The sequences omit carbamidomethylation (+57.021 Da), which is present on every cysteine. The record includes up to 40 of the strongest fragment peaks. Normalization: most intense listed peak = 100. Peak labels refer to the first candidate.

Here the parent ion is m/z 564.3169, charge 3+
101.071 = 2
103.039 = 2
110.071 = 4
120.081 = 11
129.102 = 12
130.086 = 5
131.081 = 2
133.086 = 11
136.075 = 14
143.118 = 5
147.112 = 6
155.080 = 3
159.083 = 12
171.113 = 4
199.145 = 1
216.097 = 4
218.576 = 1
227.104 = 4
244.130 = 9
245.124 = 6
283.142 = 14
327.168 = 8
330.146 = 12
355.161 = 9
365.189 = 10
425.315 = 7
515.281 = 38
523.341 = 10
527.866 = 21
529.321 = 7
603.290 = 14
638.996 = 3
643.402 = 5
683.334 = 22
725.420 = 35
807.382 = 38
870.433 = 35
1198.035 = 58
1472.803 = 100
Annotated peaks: {"101.071": "immonium Q", "129.102": "y1-H2O", "130.086": "y1-NH3", "131.081": "a2", "147.112": "y1", "216.097": "b3", "515.281": "y5", "683.334": "b7", "725.420": "y7"}
Candidate sequences:
- SAGIPEQIAVPLPEAAK (probable, 90%)
Mods: none
Formula: C76H127N19O24
Precursor error: -0.7 ppm
Matched intensity: 22%
Bonds covered: 5 of 16
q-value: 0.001
Taxon: Chlamydomonas reinhardtii
Observed mass: 1689.929 Da

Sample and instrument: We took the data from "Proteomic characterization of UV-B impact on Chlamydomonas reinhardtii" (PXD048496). The sample analysed here came from Chlamydomonas reinhardtii. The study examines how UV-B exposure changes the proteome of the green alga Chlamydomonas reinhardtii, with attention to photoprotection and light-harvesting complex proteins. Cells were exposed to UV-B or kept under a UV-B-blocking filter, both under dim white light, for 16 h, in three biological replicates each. Experimental condition: material: cells, membrane-enriched pellet; treatment: UV-B; time: 16 h; medium: High Salt Medium. Protein digestion was performed with trypsin. The spectra were recorded on Q Exactive HF.